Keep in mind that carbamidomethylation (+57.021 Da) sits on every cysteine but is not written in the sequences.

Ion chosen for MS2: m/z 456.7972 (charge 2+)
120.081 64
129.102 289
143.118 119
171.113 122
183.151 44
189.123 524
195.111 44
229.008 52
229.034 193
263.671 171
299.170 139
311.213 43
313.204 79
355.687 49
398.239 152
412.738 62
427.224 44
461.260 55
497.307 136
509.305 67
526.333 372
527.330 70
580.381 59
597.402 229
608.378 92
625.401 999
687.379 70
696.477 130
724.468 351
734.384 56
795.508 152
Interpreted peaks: y2-H2O = 171.113 | y2 = 189.123 | b5(2+) = 263.671 | internal-GLQ = 299.170 | b6(2+) = 313.204 | internal-VGLQ = 398.239 | b5-NH3 = 509.305 | b5 = 526.333 | b6-NH3 = 608.378 | b6 = 625.401 | a7 = 696.477 | b7 = 724.468 | b8 = 795.508
Call: KVGLQVVAV
Assignment confidence: very high
PTMs: none | Calculated mass: 911.5804 Da | Precursor mass error: -0.6 ppm | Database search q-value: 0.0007 | Protein match: 60 kDa heat shock protein, mitochondrial (HSPD1, P10809) | Protein positions: 292-300 | Observed mass: 911.580 Da

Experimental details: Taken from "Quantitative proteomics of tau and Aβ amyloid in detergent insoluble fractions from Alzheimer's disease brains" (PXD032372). Source species: Homo sapiens. Conditions of this sample: material: frontal cortex; clinical group: Alzheimer's disease. Cleaved with Lys-N. MS/MS on Orbitrap Eclipse, fragmentation by HCD.